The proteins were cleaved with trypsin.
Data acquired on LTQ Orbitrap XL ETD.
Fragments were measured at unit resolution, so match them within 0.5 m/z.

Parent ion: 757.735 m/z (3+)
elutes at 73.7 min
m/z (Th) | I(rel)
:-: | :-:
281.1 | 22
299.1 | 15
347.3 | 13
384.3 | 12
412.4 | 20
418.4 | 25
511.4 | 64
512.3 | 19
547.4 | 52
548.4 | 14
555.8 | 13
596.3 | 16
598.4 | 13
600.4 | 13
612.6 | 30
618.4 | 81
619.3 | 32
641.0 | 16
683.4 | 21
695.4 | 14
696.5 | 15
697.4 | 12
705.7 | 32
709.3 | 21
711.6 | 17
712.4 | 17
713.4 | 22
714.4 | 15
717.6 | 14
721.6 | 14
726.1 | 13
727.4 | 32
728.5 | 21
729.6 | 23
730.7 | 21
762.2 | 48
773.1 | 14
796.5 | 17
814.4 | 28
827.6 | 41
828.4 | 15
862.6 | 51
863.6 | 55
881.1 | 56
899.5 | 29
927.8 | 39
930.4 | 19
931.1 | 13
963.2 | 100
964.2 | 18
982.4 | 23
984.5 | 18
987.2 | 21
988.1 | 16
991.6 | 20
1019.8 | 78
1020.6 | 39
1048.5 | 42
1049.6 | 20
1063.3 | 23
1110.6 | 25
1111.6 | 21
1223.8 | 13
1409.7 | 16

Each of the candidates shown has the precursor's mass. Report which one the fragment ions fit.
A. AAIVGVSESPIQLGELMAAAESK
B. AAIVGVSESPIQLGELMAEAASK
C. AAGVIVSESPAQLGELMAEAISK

Option C: AAGVIVSESPAQLGELMAEAISK. Per candidate, the matched b and y ions number 9 for A, 9 for B and 22 for C.

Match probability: 0.99
Annotated peaks: y3 +ISK at 347.3, y4 +A at 418.4, y5 +E at 547.4, y6 +A at 618.4, y8 +LM at 862.6, y9 +E at 991.6, y10 +G at 1048.5, y14 2+ at 729.6, y15 2+ +S at 773.1, y17 2+ +SE at 881.1, y18 2+ +V at 930.4, y19 2+ +I at 987.2, b4 at 299.1, b5 +I at 412.4, b6 +V at 511.4, b7 +S at 598.4, b8 +E at 727.4, b9 +S at 814.4, b11 +PA at 982.4, b12 +Q at 1110.6, b12 2+ at 555.8, b13 +L at 1223.8, b13 2+ at 612.6, b14 2+ +G at 641.0, b15 +E at 1409.7, b15 2+ at 705.7, b16 2+ +L at 762.2, b17 2+ +M at 827.6, b19 2+ +AE at 927.8, b20 2+ +A at 963.2, b21 2+ +I at 1019.8, b22 2+ +S at 1063.3, y6-H2O at 600.4, b9-H2O at 796.5, b15-H2O 2+ at 696.5, a5 at 384.3, b6 iso1 at 512.3, y5 iso1 at 548.4, y6 iso1 at 619.3, y10 iso1 at 1049.6, b12 iso1 at 1111.6